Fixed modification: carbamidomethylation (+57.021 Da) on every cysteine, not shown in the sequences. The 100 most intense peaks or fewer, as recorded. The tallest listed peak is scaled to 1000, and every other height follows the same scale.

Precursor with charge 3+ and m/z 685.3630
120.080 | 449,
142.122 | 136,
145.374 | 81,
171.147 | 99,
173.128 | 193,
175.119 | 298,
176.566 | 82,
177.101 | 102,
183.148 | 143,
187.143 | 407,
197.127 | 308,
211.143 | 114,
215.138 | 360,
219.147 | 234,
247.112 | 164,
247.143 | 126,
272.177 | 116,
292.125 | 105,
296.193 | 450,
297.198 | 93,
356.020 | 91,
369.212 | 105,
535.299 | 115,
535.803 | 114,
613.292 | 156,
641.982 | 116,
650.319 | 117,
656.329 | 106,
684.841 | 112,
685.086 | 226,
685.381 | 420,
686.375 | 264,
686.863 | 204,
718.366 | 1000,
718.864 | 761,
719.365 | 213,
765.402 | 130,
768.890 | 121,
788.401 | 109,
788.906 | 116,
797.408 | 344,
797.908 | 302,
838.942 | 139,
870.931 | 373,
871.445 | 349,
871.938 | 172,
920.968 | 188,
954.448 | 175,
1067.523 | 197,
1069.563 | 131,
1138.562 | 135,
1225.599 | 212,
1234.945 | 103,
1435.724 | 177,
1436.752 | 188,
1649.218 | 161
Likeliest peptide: LTVFGTPLSALNM[Oxidation]NEFKR (0.99)
Modifications: oxidation on M13
Calculated monoisotopic mass: 2053.0666 Da
Intensity explained: 63%
Cleavages seen: 10 of 17
From protein: Thioredoxin-like protein (txl-1, G5EES9)
Protein positions: 257-274
Taxon: Caenorhabditis elegans
Neutral mass: 2053.067 Da
Annotated peaks: y_1+ = 175.12 | y_7+ = 954.45 | y_8+ = 1067.52 | y_9+ = 1138.56 | y_10+ = 1225.60 | y_10++ = 613.29 | y_12+ = 1435.72 | y_12++ = 718.37 | y_13++ = 768.89 | y_14++ = 797.41 | y_15++ = 870.93 | b_2+ = 215.14 | y_14-CH4SO++ = 765.40 | y_14-H2O++ = 788.40 | b_2-H2O+ = 197.13 | b_3-H2O+ = 296.19 | a_2+ = 187.14 | internal PL-CO = 183.15 | internal PL = 211.14 | internal VF-CO = 219.15 | internal VF = 247.14 | internal GTPL = 369.21 | imm. F = 120.08 | b_3-H2O+ iso1 = 297.20 | y_12++ iso1 = 718.86 | y_12++ iso2 = 719.37 | y_14-H2O++ iso1 = 788.91 | y_14++ iso1 = 797.91

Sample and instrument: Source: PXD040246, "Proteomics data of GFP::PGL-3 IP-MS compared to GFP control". Sample origin: Caenorhabditis elegans. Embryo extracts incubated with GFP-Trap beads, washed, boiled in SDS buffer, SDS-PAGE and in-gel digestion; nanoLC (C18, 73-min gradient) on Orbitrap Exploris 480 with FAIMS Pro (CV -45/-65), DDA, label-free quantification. Experimental condition: material: embryos; treatment: heat stress (26 °C); extract: GFP-Trap immunoprecipitation. The digestion used trypsin. Setup: Orbitrap Exploris 480, HCD.